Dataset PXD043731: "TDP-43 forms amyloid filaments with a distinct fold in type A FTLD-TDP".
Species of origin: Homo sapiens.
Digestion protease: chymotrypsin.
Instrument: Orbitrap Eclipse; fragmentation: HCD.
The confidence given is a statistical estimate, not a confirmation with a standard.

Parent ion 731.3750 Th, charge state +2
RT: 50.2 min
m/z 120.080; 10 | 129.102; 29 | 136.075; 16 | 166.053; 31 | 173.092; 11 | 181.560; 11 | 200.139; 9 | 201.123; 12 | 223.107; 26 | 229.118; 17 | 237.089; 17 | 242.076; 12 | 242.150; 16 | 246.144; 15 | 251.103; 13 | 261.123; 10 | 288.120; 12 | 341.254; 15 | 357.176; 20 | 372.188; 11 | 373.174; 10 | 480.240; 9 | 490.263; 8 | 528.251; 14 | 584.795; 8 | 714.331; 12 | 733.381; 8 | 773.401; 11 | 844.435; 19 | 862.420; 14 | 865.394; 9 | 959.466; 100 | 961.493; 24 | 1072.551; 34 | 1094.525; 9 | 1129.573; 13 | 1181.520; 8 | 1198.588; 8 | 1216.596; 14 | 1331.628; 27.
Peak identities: 246.14 is y(2) +NL; 341.25 is b(3) +KVI; 773.40 is b(7); 844.44 is b(8) +A; 959.47 is b(9) +D; 480.24 is b(9)²⁺; 1072.55 is b(10) +I; 1129.57 is b(11) +G; 1216.60 is b(12) +S; 229.12 is y(2)-NH3; 372.19 is y(4)-H2O; 373.17 is y(4)-NH3; 1198.59 is b(12)-H2O; 201.12 is int IS; 357.18 is int ADIG
Candidate: KVISDTEADIGSNL
Estimated probability: 99%
Molecular formula: C61H104N16O25 | Calculated mass: 1460.7359 Da | Precursor mass error: -0.3 ppm | Backbone bonds with an ion: 7 of 13 | Protein: Contactin-2 (CNTN2, Q02246) | Taxon: Homo sapiens